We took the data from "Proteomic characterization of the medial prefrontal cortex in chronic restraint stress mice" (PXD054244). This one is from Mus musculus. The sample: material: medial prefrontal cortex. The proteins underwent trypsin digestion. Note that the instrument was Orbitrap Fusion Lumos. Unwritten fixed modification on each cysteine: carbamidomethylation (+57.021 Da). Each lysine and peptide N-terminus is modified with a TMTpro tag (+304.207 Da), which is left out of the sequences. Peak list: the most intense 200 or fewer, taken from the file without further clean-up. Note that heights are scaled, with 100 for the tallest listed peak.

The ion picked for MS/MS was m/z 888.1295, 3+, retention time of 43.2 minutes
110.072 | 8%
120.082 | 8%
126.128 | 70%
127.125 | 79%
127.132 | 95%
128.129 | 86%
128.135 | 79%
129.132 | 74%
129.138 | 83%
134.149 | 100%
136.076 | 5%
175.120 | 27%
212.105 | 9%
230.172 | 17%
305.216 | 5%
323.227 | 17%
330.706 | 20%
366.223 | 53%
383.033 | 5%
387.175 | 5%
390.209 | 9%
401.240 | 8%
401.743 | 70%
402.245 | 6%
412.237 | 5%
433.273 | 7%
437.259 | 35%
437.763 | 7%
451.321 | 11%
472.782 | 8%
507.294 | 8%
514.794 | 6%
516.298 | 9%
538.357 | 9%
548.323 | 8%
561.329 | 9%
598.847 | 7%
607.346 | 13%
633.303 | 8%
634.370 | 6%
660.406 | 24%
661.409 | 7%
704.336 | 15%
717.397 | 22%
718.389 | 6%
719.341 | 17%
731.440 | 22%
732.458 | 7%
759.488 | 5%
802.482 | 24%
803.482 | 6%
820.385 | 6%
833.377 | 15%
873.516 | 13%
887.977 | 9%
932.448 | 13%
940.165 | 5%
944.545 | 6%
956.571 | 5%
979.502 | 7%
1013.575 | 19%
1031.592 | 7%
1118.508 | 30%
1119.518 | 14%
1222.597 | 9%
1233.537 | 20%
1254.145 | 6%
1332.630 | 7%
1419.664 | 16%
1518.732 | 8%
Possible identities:
- QAGVAAAASLVSVDGEVEAGGEGGTR: very high
Matched intensity: 68%; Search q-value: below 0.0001; Protein's organism: Mus musculus; Observed mass: 2661.367 Da
What each peak is: [(175.120, "y1+ +R"), (390.209, "y4+ +GGT"), (633.303, "y7+ +GGE"), (704.336, "y8+ +A"), (833.377, "y9+ +E"), (932.448, "y10+ +V"), (1118.508, "y12+ +GE"), (1233.537, "y13+ +D"), (1332.630, "y14+ +V"), (1419.664, "y15+ +S"), (1518.732, "y16+ +V"), (433.273, "b1+ +Q"), (561.329, "b3+ +AG"), (660.406, "b4+ +V"), (731.440, "b5+ +A"), (802.482, "b6+ +A"), (873.516, "b7+ +A"), (944.545, "b8+ +A"), (1031.592, "b9+ +S"), (1013.575, "b9-H2O+"), (305.216, "whole tag"), (126.128, "reporter"), (127.125, "reporter"), (127.132, "reporter"), (128.129, "reporter"), (128.135, "reporter"), (129.132, "reporter"), (129.138, "reporter"), (134.149, "reporter"), (661.409, "b4+ M+1"), (803.482, "b6+ M+1"), (1119.518, "y12+ M+1")]